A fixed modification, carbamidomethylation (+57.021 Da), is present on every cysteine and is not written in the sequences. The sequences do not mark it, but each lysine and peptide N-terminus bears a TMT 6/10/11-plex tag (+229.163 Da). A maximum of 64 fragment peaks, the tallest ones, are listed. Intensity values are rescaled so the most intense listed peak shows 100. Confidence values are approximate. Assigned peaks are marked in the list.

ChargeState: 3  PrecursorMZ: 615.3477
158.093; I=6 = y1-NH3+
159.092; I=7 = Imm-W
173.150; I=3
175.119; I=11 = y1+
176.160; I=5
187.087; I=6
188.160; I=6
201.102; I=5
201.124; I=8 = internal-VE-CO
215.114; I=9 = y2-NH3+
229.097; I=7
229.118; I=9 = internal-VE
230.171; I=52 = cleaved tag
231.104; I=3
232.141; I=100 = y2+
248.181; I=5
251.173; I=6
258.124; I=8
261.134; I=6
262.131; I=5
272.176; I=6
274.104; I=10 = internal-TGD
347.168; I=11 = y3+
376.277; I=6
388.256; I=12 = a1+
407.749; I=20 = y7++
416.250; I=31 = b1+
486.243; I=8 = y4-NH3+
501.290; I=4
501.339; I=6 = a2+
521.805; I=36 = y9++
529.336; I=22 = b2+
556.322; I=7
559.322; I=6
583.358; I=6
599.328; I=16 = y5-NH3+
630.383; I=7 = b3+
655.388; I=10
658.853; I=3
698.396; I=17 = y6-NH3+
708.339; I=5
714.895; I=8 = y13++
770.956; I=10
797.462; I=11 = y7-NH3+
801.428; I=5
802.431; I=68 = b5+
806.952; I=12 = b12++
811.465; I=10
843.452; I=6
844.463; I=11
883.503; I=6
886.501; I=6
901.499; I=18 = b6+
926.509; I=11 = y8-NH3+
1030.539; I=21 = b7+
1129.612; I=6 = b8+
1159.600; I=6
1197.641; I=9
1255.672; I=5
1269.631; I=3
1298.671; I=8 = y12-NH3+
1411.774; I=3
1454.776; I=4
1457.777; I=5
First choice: WITGDVEVVLRDGR
Reliability: 0.99
Mods: only the fixed ones; Elemental formula: C79[13C]4H135N22[15N]O24; Theoretical neutral mass: 1843.0155 Da; Mass error: +3.1 ppm; From protein: Polyunsaturated fatty acid 5-lipoxygenase (ALOX5, P09917); Protein positions: 103-116; Measured neutral mass: 1843.021 Da; Residues the ladder does not order: G4-D5, V9-R11

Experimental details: Sample from Homo sapiens. Conditions of this sample: material: lung tissue; clinical group: never-smoker lung adenocarcinoma without EGFR or ALK alteration; extract: tryptic peptides, high-pH reversed-phase fraction, global proteome; fraction: 4. Digestion of the proteins employed trypsin. The peptide ions were fragmented by HCD; the mass spectrometer was Q Exactive.